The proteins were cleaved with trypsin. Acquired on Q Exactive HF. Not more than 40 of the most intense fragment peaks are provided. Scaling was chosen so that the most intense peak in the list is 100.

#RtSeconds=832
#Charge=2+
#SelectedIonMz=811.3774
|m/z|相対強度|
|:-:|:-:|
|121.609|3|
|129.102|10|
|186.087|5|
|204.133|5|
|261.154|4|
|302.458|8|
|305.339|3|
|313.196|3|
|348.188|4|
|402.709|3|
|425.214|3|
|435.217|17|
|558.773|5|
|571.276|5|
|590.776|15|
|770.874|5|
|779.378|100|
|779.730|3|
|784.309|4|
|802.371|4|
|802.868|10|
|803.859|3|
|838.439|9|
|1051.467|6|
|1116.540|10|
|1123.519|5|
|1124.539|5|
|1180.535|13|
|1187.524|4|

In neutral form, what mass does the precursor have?
1620.740 Da, which is the difference m/z − 1.00728 multiplied by 2.

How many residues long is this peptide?
The peptide is 16 residues long.

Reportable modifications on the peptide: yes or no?
Affirmative: oxidation on M10.

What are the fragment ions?
129.102 -> a2 | 204.133 -> y2 | 261.154 -> y3 | 313.196 -> b3 | 348.188 -> y4 | 425.214 -> b4-17 | 435.217 -> y5 | 571.276 -> b5 | 779.378 -> precursor-64^2 | 784.309 -> y8 | 802.371 -> precursor-18^2 | 802.868 -> precursor-17^2 | 838.439 -> b8 | 1051.467 -> y11 | 1187.524 -> b11

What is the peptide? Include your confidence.
VGREEPAVSM[Oxidation]DSSGGK
Certainty: secure

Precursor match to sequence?
The theoretical value, m/z 811.3780, yields a relative error of -0.7 ppm.

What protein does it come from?
Coatomer subunit beta' (A0A7M7PV02), residues 299 to 314 (shared; other genes: 1).

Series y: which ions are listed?
y2, y3, y4, y5, y8 and y11.